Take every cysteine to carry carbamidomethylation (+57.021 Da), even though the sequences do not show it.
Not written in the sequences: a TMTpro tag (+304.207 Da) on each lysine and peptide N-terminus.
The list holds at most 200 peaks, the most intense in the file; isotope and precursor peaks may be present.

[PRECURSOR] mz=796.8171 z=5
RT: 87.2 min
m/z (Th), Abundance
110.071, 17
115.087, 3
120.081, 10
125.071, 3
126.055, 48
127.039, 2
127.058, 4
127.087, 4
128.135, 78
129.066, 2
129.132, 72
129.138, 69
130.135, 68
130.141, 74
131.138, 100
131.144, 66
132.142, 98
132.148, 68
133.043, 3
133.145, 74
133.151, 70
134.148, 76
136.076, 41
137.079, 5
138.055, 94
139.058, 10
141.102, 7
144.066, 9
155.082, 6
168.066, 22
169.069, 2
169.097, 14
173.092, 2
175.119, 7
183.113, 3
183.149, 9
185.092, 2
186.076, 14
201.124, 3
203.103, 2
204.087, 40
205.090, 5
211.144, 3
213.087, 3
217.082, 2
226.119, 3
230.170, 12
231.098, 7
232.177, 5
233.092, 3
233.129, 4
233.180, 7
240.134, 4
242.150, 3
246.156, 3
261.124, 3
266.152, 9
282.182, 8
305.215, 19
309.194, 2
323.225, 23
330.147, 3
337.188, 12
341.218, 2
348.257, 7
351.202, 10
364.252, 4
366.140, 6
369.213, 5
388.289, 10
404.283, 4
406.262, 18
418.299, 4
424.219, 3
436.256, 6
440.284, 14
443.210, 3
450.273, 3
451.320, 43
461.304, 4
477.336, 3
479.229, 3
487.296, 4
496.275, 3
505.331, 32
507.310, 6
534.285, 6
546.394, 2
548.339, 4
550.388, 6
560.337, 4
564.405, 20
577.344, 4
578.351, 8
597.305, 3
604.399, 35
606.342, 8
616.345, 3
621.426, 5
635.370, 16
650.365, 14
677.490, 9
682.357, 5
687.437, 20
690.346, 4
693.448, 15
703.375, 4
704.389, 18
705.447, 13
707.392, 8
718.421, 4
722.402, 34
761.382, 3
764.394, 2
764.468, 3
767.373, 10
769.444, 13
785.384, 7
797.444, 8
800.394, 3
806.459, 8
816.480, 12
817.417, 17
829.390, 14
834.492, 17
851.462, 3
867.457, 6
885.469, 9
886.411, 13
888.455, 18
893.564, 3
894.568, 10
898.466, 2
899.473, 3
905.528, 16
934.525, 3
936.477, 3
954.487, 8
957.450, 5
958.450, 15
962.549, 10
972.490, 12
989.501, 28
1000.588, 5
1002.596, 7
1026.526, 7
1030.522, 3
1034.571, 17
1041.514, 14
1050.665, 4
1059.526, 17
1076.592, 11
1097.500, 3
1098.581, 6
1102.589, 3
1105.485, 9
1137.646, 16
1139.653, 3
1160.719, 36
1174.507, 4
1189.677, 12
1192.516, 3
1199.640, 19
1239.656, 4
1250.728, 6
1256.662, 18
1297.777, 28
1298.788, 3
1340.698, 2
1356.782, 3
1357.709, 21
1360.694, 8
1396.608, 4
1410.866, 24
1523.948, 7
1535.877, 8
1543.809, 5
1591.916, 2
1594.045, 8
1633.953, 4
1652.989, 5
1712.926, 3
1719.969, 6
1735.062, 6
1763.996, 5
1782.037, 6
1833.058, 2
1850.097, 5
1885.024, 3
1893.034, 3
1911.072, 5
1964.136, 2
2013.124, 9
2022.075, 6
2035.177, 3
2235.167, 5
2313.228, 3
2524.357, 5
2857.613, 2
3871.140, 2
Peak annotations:
175.12	y1+
246.16	y2+
487.30	y4+
616.35	y5+
703.38	y6+
817.42	y7+
888.46	y8+
989.50	y9+
1102.59	y10+
1199.64	y11+
1256.66	y12+
1357.71	y13+
1543.81	y15+
406.26	b1+
507.31	b2+
578.35	b3+
635.37	b4+
722.40	b5+
885.47	b6+
972.49	b7+
1059.53	b8+
800.39	y7-NH3+
560.34	b3-H2O+
704.39	b5-H2O+
867.46	b6-H2O+
954.49	b7-H2O+
1041.51	b8-H2O+
240.13	internal PAA
266.15	internal PPA
282.18	internal PAL
337.19	internal PPAA
369.21	internal PALS
597.31	internal PPAAPY
690.35	internal PYSTLQ
136.08	imm(Y)
305.22	intact tag
128.14	tag reporter
129.13	tag reporter
129.14	tag reporter
130.14	tag reporter
130.14	tag reporter
131.14	tag reporter
131.14	tag reporter
132.14	tag reporter
132.15	tag reporter
133.15	tag reporter
133.15	tag reporter
134.15	tag reporter
137.08	imm(Y) M+1
Candidate: TTAGSYSSPPAAPYSTLQAPALSVTGPITANSEQIAR (probable, 90%)
Mods: only the fixed ones
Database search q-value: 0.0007
Observed mass: 3979.049 Da
Residues whose order the peaks leave open: P9-L22, S23-V24, Q34-I35

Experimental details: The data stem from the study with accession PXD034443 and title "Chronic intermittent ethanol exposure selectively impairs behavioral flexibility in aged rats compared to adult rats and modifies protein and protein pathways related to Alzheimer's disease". Biological source: Rattus norvegicus. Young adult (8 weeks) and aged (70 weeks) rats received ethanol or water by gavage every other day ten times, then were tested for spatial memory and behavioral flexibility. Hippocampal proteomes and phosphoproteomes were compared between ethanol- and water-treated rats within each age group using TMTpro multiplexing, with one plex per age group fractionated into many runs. Recorded for this sample: material: hippocampus; time: aged (70 weeks old at start); tmt mix: ethanol gavage and water gavage rats; fraction: 4. Enzymatic digestion was performed using trypsin. The mass spectrometer was Q Exactive HF.